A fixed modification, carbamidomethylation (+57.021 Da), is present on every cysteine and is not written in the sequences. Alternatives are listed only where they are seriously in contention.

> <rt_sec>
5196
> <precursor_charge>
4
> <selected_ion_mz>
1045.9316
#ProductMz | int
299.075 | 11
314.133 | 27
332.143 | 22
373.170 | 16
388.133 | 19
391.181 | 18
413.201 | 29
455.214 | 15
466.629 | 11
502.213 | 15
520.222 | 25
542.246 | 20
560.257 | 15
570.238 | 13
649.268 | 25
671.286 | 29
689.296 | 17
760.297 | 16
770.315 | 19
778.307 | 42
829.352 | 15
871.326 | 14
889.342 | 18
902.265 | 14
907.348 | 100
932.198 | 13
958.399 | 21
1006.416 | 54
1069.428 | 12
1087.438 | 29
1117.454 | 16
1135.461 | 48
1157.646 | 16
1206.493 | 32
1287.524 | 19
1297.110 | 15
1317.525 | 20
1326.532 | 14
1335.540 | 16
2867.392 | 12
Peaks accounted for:
m/z 314.133: b3-H2O
m/z 332.143: b3
m/z 373.170: y3-H2O
m/z 388.133: EEE internal
m/z 391.181: y3
m/z 413.201: b4-H2O
m/z 455.214: VEEP internal
m/z 502.213: y4-H2O
m/z 520.222: y4
m/z 542.246: b5-H2O
m/z 560.257: b5
m/z 570.238: PIDED internal
m/z 649.268: y5
m/z 671.286: b6-H2O
m/z 689.296: b6
m/z 760.297: y6-H2O
m/z 778.307: y6
m/z 889.342: y7-H2O
m/z 907.348: y7
m/z 1006.416: y8
m/z 1117.454: y9-H2O
m/z 1135.461: y9
m/z 1206.493: y10
m/z 1326.532: y22^2
m/z 1335.540: y11
Rank 1: TETVEEPIDEDAEATEEPEKETDEEEAEVEEEEEDK, probability 90%
Modified residues: none; Molecular formula: C169H258N38O85; Error: -1.5 ppm; Share of listed intensity explained: 73%; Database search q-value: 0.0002; Observed mass: 4179.697 Da; Order taken from the database: T1-T3, V4-E5, P7-A14, T15-E25, E34-K36

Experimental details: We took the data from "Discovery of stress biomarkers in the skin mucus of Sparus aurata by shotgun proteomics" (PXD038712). Sample species: Sparus aurata. Proteolysis: trypsin. Measurements were performed with Q Exactive as the instrument.